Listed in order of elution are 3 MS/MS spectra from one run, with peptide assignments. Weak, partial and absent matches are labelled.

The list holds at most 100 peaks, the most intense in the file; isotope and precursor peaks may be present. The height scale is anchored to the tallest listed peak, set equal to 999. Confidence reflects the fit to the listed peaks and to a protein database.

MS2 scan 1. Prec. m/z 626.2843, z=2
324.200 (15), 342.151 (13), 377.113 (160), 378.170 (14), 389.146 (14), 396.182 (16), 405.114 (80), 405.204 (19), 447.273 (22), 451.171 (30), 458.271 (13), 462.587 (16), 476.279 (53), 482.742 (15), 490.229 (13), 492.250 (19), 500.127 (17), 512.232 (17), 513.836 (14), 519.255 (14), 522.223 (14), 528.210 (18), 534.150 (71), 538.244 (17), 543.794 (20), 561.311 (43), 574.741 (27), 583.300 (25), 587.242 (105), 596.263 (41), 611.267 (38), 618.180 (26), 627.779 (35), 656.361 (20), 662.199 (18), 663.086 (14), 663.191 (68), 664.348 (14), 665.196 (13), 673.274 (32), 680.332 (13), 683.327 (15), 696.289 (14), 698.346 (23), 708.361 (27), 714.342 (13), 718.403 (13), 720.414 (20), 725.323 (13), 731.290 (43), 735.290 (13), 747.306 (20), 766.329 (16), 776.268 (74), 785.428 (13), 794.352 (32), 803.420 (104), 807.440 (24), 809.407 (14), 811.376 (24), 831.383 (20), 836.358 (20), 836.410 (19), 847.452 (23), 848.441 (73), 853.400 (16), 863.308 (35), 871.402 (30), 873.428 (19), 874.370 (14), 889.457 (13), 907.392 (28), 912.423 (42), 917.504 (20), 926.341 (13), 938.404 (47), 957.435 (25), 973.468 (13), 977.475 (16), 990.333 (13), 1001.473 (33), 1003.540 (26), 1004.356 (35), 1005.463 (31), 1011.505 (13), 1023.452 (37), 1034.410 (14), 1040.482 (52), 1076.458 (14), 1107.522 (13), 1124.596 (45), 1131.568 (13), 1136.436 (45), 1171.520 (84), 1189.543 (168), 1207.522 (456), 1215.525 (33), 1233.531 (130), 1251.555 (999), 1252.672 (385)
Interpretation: unidentified
Observed mass: 1250.554 Da

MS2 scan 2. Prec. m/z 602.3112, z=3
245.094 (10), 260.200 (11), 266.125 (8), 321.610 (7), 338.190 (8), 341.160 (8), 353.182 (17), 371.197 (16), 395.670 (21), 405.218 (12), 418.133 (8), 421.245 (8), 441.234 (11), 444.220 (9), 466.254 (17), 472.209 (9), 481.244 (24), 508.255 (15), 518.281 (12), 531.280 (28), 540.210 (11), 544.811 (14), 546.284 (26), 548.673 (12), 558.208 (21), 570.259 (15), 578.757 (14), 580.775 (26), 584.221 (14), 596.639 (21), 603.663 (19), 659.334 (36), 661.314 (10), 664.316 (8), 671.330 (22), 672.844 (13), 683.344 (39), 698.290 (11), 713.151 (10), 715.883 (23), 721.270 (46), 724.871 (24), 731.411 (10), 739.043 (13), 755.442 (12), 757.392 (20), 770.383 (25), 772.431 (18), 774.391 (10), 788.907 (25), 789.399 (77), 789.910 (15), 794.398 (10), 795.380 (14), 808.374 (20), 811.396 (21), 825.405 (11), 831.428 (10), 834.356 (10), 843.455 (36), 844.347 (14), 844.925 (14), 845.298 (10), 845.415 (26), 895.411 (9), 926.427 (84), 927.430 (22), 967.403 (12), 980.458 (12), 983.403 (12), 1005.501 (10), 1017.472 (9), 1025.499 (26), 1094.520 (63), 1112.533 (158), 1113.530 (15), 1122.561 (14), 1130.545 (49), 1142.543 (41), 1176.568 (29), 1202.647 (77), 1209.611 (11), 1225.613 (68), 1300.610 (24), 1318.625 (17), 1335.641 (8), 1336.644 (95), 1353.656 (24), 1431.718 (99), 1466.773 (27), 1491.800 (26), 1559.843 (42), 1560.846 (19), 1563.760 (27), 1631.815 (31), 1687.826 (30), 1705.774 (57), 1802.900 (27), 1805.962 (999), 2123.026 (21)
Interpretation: VQQ(-nh3)LQISVDQHGDNLK
Reliability: 0.35
Alternative assignments: VQQLQ(-nh3)ISVDQHGDNLK (confidence 0.35); anything else (confidence 0.30)
Too few site-determining ions to place the modification firmly.
Observed mass: 1803.912 Da
Assignments (top candidate):
260.200  y2
546.284  y5
683.344  y6
811.396  y7
926.427  y8
1025.499  y9
1112.533  y10
1225.613  y11
1353.656  y12
1466.773  y13
789.399  y14++
1122.561  b10
1094.520  y10-H2O
1335.641  y12-H2O
1336.644  y12-NH3
724.871  y13-H2O++
1687.826  y15-H2O
844.925  y15-NH3++
596.639  precursor-NH3+++
353.182  int(QQ(-nh3)L)
927.430  y8 iso1
1113.530  y10 iso1

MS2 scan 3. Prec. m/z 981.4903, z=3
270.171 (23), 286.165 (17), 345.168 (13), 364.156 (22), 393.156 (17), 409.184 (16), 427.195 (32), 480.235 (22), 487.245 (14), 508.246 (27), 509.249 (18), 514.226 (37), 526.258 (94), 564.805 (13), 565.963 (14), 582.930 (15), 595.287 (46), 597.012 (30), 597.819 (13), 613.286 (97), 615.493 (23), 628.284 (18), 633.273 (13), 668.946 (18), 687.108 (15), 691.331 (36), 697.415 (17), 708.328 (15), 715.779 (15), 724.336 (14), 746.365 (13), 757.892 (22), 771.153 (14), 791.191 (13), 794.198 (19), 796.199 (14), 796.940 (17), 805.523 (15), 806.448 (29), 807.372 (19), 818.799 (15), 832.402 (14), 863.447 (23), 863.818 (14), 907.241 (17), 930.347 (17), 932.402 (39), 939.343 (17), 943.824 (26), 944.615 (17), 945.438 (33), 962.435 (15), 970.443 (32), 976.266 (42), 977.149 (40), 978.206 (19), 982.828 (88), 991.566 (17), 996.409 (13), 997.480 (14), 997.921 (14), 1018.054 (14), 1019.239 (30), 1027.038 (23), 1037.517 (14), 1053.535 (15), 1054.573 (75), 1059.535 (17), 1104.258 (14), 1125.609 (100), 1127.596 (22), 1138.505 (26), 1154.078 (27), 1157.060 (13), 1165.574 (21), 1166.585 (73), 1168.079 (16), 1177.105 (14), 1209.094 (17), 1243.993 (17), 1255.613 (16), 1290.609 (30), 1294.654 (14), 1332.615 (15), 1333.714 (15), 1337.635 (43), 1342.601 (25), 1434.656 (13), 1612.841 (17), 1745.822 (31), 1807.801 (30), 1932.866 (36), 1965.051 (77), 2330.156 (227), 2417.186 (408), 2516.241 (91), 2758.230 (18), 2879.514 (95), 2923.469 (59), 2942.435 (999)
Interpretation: GGPGSAVSPYPTFNPSSDVAALHKAIM(ox)VK(fo)
Reliability: 0.20
Alternative assignments: GGPGSAVSPYPTFNPSSDVAALHK(fo)AIM(ox)VK (confidence 0.15); anything else (confidence 0.65)
Too few site-determining ions to place the modification firmly.
Observed mass: 2941.449 Da
Assignments (top candidate):
1125.609  y10
2330.156  y21
1165.574  y21++
2417.186  y22
1209.094  y22++
2516.241  y23
427.195  b6
526.258  b7
613.286  b8
970.443  b11
1332.615  b14
796.940  y15-H2O++
1027.038  y19-NH3++
1157.060  y21-NH3++
1177.105  y22-CH4SO++
409.184  b6-H2O
508.246  b7-H2O
595.287  b8-H2O
2942.435  precursor
509.249  b7-H2O iso1

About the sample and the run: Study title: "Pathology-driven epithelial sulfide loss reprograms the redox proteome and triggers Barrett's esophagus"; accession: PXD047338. The biological material was derived from Homo sapiens. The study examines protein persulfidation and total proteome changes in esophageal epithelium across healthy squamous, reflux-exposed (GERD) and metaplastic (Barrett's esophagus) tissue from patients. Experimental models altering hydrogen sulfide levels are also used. Experimental condition: material: esophageal biopsy. The proteins had been digested by trypsin. Acquisition instrument: timsTOF Pro 2.